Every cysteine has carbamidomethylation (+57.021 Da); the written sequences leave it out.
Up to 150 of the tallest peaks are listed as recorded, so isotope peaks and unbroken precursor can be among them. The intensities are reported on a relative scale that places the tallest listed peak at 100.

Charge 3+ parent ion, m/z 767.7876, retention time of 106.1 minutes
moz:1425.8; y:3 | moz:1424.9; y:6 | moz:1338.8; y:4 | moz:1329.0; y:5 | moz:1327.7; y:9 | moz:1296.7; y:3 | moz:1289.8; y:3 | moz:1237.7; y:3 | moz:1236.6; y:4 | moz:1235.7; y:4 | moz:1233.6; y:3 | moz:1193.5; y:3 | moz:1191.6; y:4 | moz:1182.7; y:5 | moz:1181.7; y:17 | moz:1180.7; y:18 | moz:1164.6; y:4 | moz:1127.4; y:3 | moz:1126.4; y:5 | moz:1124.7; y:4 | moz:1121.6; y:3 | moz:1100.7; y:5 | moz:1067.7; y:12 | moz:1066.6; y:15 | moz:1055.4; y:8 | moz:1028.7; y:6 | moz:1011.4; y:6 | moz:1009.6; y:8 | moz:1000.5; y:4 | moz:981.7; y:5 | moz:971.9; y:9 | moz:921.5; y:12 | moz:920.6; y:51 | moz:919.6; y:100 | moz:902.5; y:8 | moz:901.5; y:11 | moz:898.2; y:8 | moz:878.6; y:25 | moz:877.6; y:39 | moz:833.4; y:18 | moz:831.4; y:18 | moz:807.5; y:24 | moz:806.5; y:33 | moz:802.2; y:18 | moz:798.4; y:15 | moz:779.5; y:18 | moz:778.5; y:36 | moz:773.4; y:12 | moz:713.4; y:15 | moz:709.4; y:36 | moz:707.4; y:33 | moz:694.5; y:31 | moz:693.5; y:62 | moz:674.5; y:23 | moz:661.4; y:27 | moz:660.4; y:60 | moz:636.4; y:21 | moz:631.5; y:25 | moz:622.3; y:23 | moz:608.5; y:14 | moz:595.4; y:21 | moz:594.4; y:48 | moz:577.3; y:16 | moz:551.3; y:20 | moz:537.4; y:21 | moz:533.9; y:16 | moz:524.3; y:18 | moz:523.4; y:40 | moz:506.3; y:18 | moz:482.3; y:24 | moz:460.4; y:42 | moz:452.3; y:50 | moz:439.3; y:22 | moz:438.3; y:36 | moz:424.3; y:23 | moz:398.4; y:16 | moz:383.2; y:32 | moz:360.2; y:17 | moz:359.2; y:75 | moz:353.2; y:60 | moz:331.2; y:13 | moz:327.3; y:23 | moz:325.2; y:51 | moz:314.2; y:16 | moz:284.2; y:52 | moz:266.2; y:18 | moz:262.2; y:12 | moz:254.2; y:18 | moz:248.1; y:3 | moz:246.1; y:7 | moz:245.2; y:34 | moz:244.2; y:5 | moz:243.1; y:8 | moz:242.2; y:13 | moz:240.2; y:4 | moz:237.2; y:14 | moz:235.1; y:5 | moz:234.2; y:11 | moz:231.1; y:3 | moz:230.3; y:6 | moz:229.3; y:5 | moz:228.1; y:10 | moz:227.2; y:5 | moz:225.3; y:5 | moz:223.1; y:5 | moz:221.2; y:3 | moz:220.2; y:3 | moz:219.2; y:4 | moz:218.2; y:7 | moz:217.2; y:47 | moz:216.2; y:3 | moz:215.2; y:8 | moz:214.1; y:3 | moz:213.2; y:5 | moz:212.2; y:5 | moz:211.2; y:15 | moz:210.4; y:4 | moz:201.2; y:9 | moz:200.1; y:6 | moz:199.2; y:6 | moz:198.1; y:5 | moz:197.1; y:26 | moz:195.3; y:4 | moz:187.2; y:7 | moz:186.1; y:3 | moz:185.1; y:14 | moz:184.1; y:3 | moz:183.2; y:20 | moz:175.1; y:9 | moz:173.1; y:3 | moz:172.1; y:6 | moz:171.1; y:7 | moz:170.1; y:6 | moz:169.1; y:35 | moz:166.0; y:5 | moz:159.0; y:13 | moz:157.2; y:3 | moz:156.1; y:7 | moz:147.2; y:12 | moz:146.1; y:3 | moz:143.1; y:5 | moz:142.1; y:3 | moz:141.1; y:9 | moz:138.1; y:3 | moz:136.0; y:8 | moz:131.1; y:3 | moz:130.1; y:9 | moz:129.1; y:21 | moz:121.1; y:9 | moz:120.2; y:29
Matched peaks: y1+ (147.2), y2+ (284.2), y3+ (383.2), y4+ (482.3), y5+ (595.4), y6+ (709.4), y8+ (919.6), y8++ (460.4), y9+ (1066.6), y9++ (533.9), y10+ (1180.7), y11+ (1327.7), y12+ (1424.9), b2+ (197.1), b4+ (353.2), b5+ (452.3), b6+ (551.3), b7+ (622.3), b8+ (693.5), b9+ (806.5), b10+ (877.6), b12+ (1121.6), b13+ (1235.7), b20++ (1009.6), y1-H2O+ (129.1), y2-H2O+ (266.2), a2+ (169.1), a5+ (424.3), a6+ (523.4), a7+ (594.4), a9+ (778.5), b18-H2O++ or y8-H2O+ (901.5), immonium F (120.2), b8+ M+1 (694.5), b10+ M+1 (878.6), y8+ M+1 (920.6), y9+ M+1 (1067.7), y10+ M+1 (1181.7), b13+ M+1 (1236.6), y12+ M+1 (1425.8)
Top hit: VPVGVVAAIAPFNFPLNLVVHK [99%]
Mods: none; Elemental formula: C112H177N27O25; Theoretical neutral mass: 2300.3409 Da; Error: +0.0 ppm; Cleavages seen: 18 of 21; Source protein: Aldehyde Dehydrogenase (MSMEI_2110, I7FAK0); Residues: 148-169; Species: Mycolicibacterium smegmatis; Neutral mass: 2300.341 Da; Order not shown by the fragments: V1-P2, V3-G4, P15-L16

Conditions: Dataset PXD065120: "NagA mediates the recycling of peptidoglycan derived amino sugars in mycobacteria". Sample species: Mycolicibacterium smegmatis. Conditions of this sample: material: whole cells; medium: Middlebrook 7H9; time: mid-exponential phase (OD600 0.8); genotype: wild type. Proteins were cut into peptides with trypsin. Acquired on Orbitrap Fusion. MS2 resolution: low (0.5 m/z tolerance).